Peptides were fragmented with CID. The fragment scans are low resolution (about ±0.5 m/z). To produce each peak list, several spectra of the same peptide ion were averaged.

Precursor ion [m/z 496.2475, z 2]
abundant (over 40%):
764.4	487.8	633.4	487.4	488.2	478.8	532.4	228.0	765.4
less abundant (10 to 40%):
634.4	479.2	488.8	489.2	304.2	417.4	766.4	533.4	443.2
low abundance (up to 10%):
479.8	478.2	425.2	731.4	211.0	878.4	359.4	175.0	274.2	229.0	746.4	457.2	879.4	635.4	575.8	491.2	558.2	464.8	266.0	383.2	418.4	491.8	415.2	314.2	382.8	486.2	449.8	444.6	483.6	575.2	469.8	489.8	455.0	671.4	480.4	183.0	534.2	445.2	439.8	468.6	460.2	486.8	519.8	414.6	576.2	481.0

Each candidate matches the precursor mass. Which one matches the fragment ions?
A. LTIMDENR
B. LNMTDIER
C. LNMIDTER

B - LNMTDIER.

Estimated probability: 0.99
Fragment assignments: 175.0 is y1, 211.0 is b2-NH3, 228.0 is b2, 304.2 is y2, 359.4 is b3, 417.4 is y3, 443.2 is b4-NH3, 460.2 is b4, 487.4 is p-H2O^2+, 532.4 is y4, 533.4 is y4 iso1, 558.2 is b5-NH3, 575.2 is b5, 633.4 is y5, 634.4 is y5 iso1, 671.4 is b6-NH3, 746.4 is y6-H2O, 764.4 is y6, 765.4 is y6 iso1, 878.4 is y7